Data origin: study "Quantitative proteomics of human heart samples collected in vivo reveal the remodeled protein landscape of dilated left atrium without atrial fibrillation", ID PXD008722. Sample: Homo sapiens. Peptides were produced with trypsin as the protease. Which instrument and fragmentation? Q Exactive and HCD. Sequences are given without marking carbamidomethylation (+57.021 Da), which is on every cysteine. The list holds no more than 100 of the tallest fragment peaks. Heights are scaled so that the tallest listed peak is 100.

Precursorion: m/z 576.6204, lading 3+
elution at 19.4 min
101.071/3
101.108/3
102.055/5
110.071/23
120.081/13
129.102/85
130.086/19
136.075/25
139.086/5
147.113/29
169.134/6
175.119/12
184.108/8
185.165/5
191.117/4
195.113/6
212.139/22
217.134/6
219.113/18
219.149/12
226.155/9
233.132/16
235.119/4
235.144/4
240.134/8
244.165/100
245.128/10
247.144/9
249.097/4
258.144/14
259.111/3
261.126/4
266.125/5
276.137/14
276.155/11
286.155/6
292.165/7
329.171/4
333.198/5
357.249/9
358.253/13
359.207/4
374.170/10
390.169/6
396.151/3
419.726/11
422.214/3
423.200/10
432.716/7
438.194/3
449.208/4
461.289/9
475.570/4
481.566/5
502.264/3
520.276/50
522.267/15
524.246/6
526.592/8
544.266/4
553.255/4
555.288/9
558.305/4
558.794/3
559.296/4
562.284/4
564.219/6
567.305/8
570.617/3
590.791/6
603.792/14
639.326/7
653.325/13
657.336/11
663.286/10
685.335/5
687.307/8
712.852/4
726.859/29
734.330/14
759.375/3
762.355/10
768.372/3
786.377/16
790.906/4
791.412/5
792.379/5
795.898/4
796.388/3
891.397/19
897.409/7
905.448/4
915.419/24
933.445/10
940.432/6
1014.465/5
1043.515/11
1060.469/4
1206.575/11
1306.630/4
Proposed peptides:
1) M[+15.9949]KFVYKEEHPFEK - confident, 99%
Mods: oxidation on M1; Molecular formula: C81H118N18O22S; Intensity explained: 46%; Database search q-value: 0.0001; From protein: Gamma-aminobutyric acid receptor-associated protein (GABARAP, O95166); Position in protein: 1-13; Species: Homo sapiens; Residues whose order the peaks leave open: F3-V4, P10-F11
What each peak is: imm. K at 101.108; imm. E at 102.055; imm. H at 110.071; imm. F at 120.081; y1-H2O at 129.102; y1-NH3 at 130.086; imm. Y at 136.075; y1 at 147.113; b2-CH4SO at 212.139; y2-H2O at 258.144; b2-NH3 at 259.111; b2 at 276.137; y2 at 276.155; y5 2+ at 329.171; b3-CH4SO at 359.207; internal PFE at 374.170; internal EEH at 396.151; y7-H2O 2+ at 449.208; y4-H2O at 502.264; y4 at 520.276; internal KEEH at 524.246; precursor-CH4SO 3+ at 555.288; precursor-H2O 3+ at 570.617; y9 2+ at 603.792; y5-H2O at 639.326; y5 at 657.336; b5 at 685.335; y6-H2O at 768.372; y6 at 786.377; y12 2+ at 790.906; y12 2+ isotope at 791.412; y7-H2O at 897.409; y7 at 915.419; y8 at 1043.515; y9 at 1206.575